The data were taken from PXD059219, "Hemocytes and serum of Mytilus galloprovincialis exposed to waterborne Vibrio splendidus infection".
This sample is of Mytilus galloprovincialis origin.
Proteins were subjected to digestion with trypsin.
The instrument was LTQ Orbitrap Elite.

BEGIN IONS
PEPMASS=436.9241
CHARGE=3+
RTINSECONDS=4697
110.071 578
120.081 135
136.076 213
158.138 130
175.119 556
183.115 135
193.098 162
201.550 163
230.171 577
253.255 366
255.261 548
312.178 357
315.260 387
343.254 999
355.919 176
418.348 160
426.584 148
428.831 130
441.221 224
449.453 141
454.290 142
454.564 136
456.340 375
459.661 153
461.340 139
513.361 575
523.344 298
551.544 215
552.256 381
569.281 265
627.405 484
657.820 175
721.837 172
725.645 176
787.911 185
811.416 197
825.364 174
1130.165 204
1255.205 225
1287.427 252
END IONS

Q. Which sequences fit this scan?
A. (tmt)-LLGNLQEHR (0.99)

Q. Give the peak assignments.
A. 175.119 (y1), 312.178 (y2), 441.221 (y3), 569.281 (y4), 343.254 (b1), 456.340 (b2), 513.361 (b3), 627.405 (b4), 552.256 (y4-17), 315.260 (a1), 110.071 (imm(H)), 230.171 (intact tag)

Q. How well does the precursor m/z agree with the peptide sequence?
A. The calculated value is m/z 436.9244, and the resulting error is -0.6 ppm.

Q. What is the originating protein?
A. Hemicentin (MGAL_10B014666, A0A8B6H3R2), residues 461 to 469.